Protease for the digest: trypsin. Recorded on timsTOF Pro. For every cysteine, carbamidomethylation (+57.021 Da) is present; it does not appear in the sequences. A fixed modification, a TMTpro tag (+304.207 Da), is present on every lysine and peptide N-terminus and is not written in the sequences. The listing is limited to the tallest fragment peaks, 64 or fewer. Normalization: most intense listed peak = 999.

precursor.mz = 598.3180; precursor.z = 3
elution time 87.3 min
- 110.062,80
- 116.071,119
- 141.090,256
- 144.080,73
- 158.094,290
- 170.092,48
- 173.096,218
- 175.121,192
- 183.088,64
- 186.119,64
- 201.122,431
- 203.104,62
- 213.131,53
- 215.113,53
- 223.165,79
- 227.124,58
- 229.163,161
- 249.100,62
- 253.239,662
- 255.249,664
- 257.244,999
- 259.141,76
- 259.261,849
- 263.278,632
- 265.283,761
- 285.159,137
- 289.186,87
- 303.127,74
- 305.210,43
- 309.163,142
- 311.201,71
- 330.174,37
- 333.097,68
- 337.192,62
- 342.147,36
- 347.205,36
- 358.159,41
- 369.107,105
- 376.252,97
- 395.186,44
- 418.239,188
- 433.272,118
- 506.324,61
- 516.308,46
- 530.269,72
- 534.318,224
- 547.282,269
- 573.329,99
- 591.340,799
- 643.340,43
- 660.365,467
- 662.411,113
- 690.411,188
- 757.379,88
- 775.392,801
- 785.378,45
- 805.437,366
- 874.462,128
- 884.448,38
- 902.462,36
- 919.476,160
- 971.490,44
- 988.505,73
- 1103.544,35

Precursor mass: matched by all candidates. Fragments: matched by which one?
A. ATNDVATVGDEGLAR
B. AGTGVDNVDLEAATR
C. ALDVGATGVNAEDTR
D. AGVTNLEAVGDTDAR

B, sequence AGTGVDNVDLEAATR. The b and y ions that match come to 5 for A, 16 for B, 2 for C and 3 for D.

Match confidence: 99%
Peaks accounted for: 158.09 = y1-NH3; 175.12 = y1; 259.14 = y2-NH3; 330.17 = y3-NH3; 347.21 = y3; 358.16 = internal DLE; 376.25 = b1; 418.24 = y4; 433.27 = b2; 506.32 = a3; 516.31 = b3-H2O; 534.32 = b3; 547.28 = y5; 573.33 = b4-H2O; 591.34 = b4; 643.34 = y6-NH3; 660.37 = y6; 662.41 = a5; 690.41 = b5; 757.38 = y7-H2O; 775.39 = y7; 805.44 = b6; 874.46 = y8; 902.46 = b7-NH3; 919.48 = b7; 971.49 = y9-NH3; 988.51 = y9; 1103.54 = y10